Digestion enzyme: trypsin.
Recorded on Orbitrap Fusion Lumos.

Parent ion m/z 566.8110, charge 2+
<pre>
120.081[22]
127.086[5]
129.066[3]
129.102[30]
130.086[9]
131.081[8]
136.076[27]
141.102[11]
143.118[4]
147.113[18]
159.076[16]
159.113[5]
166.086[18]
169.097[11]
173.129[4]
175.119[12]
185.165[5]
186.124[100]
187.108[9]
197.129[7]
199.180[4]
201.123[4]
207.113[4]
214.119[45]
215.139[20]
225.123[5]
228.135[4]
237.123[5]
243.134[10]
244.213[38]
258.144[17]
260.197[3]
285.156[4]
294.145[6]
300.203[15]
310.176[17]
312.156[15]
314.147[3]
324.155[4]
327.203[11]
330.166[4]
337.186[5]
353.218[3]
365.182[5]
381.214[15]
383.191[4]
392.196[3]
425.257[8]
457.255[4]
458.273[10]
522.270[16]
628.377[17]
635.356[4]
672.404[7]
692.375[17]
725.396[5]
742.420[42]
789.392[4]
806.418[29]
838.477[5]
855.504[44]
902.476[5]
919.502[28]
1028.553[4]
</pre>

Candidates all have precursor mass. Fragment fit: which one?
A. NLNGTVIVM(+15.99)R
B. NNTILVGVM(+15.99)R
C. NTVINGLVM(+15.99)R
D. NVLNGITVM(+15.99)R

D, namely NVLNGITVM(+15.99)R. Ion types: b and y; matched: 2 for A, 1 for B, 1 for C and 8 for D.

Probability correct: 99%
Ions assigned: y1+ at 175.119 | y4+ at 522.270 | y5+ at 635.356 | y6+ at 692.375 | y7+ at 806.418 | y8+ at 919.502 | b2+ at 214.119 | b3+ at 327.203 | y4-CH4SO+ at 458.273 | y6-CH4SO+ at 628.377 | y7-CH4SO+ at 742.420 | y7-NH3+ at 789.392 | y8-CH4SO+ at 855.504 | y8-NH3+ at 902.476 | b3-NH3+ at 310.176 | a2+ at 186.124 | internal-LNG at 285.156